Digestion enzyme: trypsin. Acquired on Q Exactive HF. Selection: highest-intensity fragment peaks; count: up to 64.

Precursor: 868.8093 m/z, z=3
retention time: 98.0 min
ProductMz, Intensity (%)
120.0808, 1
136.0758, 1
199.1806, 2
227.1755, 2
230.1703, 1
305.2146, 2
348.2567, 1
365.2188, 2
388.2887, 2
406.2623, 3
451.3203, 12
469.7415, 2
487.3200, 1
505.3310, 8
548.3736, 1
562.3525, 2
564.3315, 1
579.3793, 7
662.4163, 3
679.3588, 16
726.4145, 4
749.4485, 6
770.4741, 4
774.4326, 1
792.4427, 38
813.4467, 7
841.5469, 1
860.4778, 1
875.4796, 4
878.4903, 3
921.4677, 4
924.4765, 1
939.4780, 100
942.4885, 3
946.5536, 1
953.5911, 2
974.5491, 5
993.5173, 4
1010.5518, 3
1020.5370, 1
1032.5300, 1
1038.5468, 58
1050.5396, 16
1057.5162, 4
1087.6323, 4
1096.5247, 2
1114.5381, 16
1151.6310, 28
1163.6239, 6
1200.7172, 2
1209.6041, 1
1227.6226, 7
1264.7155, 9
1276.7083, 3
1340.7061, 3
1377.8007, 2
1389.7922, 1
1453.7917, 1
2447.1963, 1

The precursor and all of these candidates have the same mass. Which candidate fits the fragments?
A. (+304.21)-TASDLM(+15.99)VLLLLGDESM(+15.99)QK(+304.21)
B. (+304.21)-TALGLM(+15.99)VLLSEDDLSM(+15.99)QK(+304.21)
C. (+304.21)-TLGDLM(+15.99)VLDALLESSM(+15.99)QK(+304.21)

(+304.21)-TASDLM(+15.99)VLLLLGDESM(+15.99)QK(+304.21) (A). b and y ions with a match: 19 for A, 5 for B and 5 for C.

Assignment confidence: 99%
Annotated peaks:
199.1806,int LL-CO
227.1755,int LL
305.2146,whole tag
406.2623,b1
451.3203,y1
562.3525,y2-NH3
564.3315,b3
579.3793,y2
662.4163,y3-CH4SO
679.3588,b4
726.4145,y3
749.4485,y4-CH4SO
774.4326,b5-H2O
792.4427,b5
813.4467,y4
875.4796,b6-CH4SO
878.4903,y5-CH4SO
921.4677,b6-H2O
924.4765,y5-H2O
939.4780,b6
942.4885,y5
974.5491,b7-CH4SO
993.5173,y6-CH4SO
1010.5518,a7
1020.5370,b7-H2O
1038.5468,b7
1050.5396,y7-CH4SO
1057.5162,y6
1087.6323,b8-CH4SO
1096.5247,y7-H2O
1114.5381,y7
1151.6310,b8
1163.6239,y8-CH4SO
1200.7172,b9-CH4SO
1209.6041,y8-H2O
1227.6226,y8
1264.7155,b9
1276.7083,y9-CH4SO
1340.7061,y9
1377.8007,b10
1389.7922,y10-CH4SO
1453.7917,y10